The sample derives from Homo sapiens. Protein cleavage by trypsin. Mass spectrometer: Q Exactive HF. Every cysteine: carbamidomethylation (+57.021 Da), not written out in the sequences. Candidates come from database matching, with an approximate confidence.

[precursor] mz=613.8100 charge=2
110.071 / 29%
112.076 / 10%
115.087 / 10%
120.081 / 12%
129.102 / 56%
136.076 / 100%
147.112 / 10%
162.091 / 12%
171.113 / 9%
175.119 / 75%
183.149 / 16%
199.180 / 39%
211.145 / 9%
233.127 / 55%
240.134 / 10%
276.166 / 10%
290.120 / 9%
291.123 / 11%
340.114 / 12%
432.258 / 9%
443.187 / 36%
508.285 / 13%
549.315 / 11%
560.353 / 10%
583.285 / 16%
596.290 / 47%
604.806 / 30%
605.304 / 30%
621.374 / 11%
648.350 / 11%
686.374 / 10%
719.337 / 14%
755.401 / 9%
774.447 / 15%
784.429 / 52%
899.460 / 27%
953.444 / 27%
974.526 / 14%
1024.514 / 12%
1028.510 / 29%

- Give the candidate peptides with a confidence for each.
  [Acetyl]-REDYLYAVR [0.85]

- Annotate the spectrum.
  175.12 y1+, 508.29 y4+, 621.37 y5+, 784.43 y6+, 899.46 y7+, 1028.51 y8+, 443.19 b3+, 719.34 b5+, 953.44 b7+, 604.81 p-H2O++, 605.30 p-NH3++, 171.11 internal-AV, 136.08 immonium Y